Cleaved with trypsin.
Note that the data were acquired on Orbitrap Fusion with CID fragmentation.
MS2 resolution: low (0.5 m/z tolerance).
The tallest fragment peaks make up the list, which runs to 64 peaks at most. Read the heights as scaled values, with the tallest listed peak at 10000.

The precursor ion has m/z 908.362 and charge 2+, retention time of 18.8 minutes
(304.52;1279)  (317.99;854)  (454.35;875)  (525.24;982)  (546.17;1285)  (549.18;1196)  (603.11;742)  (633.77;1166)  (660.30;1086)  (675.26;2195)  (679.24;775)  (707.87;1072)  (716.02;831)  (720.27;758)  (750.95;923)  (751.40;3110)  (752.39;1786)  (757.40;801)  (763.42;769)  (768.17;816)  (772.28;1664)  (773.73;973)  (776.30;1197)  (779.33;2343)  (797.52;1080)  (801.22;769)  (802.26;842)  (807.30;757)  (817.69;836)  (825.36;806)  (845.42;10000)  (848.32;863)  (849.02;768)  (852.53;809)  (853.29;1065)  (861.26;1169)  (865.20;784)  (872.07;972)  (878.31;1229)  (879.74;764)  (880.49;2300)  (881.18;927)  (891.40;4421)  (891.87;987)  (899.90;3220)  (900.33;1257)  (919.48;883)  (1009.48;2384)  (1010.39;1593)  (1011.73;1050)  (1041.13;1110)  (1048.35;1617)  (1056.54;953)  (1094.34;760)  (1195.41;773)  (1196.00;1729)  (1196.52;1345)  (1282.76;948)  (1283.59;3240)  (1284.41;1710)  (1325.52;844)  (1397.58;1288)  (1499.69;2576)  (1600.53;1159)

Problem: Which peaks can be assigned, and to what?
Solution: 660.30 = b7-H2O; 751.40 = y7; 752.39 = y7 13C; 779.33 = a8; 807.30 = b8; 865.20 = y16++; 880.49 = y8; 1009.48 = y9; 1010.39 = y9 13C; 1195.41 = y11; 1397.58 = y13

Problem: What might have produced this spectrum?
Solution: SETTDSGEEESTDTEAK
Assignment confidence: 0.99
Competing matches: -

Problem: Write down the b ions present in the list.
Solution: b8.